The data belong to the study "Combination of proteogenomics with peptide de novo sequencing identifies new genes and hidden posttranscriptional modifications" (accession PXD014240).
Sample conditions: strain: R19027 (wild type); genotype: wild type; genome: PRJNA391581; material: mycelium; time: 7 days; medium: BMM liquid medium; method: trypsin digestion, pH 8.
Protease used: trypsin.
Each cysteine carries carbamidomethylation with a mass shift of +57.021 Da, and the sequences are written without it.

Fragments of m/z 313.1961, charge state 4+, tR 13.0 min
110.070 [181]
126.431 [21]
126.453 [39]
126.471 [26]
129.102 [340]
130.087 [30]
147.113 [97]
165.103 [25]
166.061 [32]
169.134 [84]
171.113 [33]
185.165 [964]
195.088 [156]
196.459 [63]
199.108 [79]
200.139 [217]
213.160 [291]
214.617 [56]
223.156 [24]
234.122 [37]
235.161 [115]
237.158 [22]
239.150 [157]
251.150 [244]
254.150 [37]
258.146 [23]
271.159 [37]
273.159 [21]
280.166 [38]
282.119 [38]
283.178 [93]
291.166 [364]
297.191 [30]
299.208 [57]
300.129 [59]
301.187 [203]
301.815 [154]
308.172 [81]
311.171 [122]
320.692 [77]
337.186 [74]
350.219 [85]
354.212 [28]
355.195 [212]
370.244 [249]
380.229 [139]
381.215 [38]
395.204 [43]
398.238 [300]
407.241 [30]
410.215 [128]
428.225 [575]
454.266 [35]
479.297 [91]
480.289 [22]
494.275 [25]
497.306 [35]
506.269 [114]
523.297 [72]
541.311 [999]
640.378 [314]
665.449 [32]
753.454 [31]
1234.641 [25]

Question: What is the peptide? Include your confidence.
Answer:
  AKTPVLVLHGSK	0.99

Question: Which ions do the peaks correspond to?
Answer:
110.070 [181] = H immonium
126.431 [21] = ?
126.453 [39] = ?
126.471 [26] = ?
129.102 [340] = y1-H2O
130.087 [30] = y1-NH3
147.113 [97] = y1
165.103 [25] = ?
166.061 [32] = ?
169.134 [84] = ?
171.113 [33] = TP-CO internal
185.165 [964] = VL-CO internal
195.088 [156] = HG internal
196.459 [63] = ?
199.108 [79] = TP internal
200.139 [217] = b2
213.160 [291] = VL internal
214.617 [56] = y4++
223.156 [24] = LH-CO internal
234.122 [37] = ?
235.161 [115] = ?
237.158 [22] = ?
239.150 [157] = ?
251.150 [244] = LH internal
254.150 [37] = ?
258.146 [23] = ?
271.159 [37] = y5++
273.159 [21] = y3-H2O
280.166 [38] = ?
282.119 [38] = HGS internal
283.178 [93] = b3-H2O
291.166 [364] = y3
297.191 [30] = ?
299.208 [57] = ?
300.129 [59] = ?
301.187 [203] = b3
301.815 [154] = ?
308.172 [81] = LHG internal
311.171 [122] = ?
320.692 [77] = y6++
337.186 [74] = ?
350.219 [85] = VLH internal
354.212 [28] = ?
355.195 [212] = ?
370.244 [249] = a4
380.229 [139] = b4-H2O
381.215 [38] = b4-NH3
395.204 [43] = LHGS internal
398.238 [300] = b4
407.241 [30] = VLHG internal
410.215 [128] = y4-H2O
428.225 [575] = y4
454.266 [35] = ?
479.297 [91] = b5-H2O
480.289 [22] = ?
494.275 [25] = ?
497.306 [35] = b5
506.269 [114] = ?
523.297 [72] = y5-H2O
541.311 [999] = y5
640.378 [314] = y6
665.449 [32] = ?
753.454 [31] = y7
1234.641 [25] = ?